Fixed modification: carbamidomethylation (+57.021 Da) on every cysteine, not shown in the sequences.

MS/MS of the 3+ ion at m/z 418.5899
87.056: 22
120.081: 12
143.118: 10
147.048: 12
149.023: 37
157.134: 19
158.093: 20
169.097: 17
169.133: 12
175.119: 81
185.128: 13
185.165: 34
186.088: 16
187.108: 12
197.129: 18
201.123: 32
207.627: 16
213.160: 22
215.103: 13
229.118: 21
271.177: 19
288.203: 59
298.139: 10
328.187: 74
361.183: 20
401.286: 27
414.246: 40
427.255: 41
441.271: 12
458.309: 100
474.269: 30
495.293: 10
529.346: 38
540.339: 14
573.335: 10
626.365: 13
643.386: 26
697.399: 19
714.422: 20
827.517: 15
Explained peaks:
| m/z | ion |
|---|---|
| 175.119 | y1 |
| 288.203 | y2 |
| 401.286 | y3 |
| 458.309 | y4 |
| 529.346 | y5 |
| 643.386 | y6 |
| 714.422 | y7 |
| 827.517 | y8 |
| 215.103 | b2 |
| 328.187 | b3 |
| 427.255 | b4 |
| 540.339 | b5 |
| 158.093 | y1-NH3 |
| 271.177 | y2-NH3 |
| 626.365 | y6-NH3 |
| 697.399 | y7-NH3 |
| 187.108 | a2 |
| 157.134 | int. IA-CO |
| 185.128 | int. IA |
| 185.165 | int. IV-CO |
| 186.088 | int. AN |
| 201.123 | int. DI-CO |
| 213.160 | int. IV |
| 229.118 | int. DI |
| 441.271 | int. DIVI |
| 87.056 | imm N |
Suggested sequence: VDIVIANAGIIR
Estimated probability: 0.99
Modifications: none; Chemical formula: C56H100N16O16; Intensity explained: 75%; Bond coverage: 10 of 11; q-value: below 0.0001; Taxon: Frankia alni; Observed mass: 1252.748 Da; Stretches of unproven order: V1-D2

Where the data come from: The sample is from Frankia alni ACN14a. Sample details: strain: ACN14a. Proteolysis was carried out with trypsin. The experiment used Q Exactive as its mass spectrometer.